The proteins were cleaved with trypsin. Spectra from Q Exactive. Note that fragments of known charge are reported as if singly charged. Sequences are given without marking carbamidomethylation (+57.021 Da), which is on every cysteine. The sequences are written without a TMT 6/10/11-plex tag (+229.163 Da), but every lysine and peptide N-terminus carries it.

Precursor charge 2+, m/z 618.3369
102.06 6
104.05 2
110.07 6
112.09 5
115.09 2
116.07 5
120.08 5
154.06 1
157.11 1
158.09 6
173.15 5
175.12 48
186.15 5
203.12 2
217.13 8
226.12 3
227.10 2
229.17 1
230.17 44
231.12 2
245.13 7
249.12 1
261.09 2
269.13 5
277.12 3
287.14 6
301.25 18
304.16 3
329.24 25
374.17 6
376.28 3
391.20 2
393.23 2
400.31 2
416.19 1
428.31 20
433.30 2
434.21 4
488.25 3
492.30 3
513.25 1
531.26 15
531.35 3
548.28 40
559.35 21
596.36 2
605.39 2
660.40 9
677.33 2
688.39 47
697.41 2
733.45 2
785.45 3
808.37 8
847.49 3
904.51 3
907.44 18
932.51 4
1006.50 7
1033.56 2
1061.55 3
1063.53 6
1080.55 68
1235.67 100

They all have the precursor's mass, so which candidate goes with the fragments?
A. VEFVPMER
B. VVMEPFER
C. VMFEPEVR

Candidate B: VVMEPFER.

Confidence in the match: secure, 99%
Marked peaks:
  175.12 y1
  304.16 y2
  548.28 y4
  677.33 y5
  808.37 y6
  907.44 y7
  329.24 b1
  428.31 b2
  559.35 b3
  688.39 b4
  785.45 b5
  932.51 b6
  1061.55 b7
  157.11 y1-H2O
  158.09 y1-NH3
  287.14 y2-NH3
  434.21 y3-NH3
  531.26 y4-NH3
  301.25 a1
  400.31 a2
  531.35 a3
  660.40 a4
  904.51 a6
  1033.56 a7
  1235.67 p
  203.12 internal VM-CO
  217.13 internal PF-CO
  227.10 internal EP
  231.12 internal VM
  245.13 internal PF
  249.12 internal FE-CO
  261.09 internal ME
  277.12 internal FE
  374.17 internal EPF
  102.06 Imm-E
  104.05 Imm-M
  112.09 Imm-R-NH3
  120.08 Imm-F
  230.17 whole tag